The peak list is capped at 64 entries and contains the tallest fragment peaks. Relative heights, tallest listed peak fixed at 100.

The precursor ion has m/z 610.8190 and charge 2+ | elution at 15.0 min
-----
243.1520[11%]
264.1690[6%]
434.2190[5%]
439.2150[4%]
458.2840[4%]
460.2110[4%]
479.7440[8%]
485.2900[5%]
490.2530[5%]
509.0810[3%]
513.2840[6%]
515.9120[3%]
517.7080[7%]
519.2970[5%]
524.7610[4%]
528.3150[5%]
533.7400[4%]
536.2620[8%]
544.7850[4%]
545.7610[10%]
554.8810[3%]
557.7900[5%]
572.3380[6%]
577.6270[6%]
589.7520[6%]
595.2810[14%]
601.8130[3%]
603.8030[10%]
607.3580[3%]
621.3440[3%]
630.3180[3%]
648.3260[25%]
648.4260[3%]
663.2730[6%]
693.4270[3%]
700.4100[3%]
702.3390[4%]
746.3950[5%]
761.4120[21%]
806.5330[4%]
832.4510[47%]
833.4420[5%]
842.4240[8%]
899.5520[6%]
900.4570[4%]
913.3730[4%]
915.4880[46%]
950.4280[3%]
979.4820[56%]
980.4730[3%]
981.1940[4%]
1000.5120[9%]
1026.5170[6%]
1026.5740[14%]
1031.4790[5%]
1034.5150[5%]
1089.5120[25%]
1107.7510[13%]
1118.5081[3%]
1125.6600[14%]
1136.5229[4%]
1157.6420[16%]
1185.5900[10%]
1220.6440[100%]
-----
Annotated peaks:
519.2970: y4
648.3260: y5 +E
761.4120: y6 +I
832.4510: y7 +A
979.4820: y8 +M(ox)
490.2530: y8^2
702.3390: b6
630.3180: y5-H2O
915.4880: y8-CH4SO
545.7610: y9-NH3^2
601.8130: p-H2O^2
Best hit: LQM(ox)AIEESKR
Confidence: 99%
Could also be: none found
Molecular formula: C50H89N15O18S
Error: +0.3 ppm
Backbone bonds with an ion: 5 of 9
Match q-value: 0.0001
Source protein: Epsin-1 (EPN1, Q9Y6I3)
Organism: Homo sapiens
Observed mass: 1219.623 Da

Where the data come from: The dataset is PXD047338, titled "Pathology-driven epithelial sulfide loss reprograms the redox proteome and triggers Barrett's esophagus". The sample material stems from Homo sapiens. Sample conditions: material: esophageal biopsy. Enzyme: trypsin. The mass spectrometer used for acquisition was timsTOF Pro 2.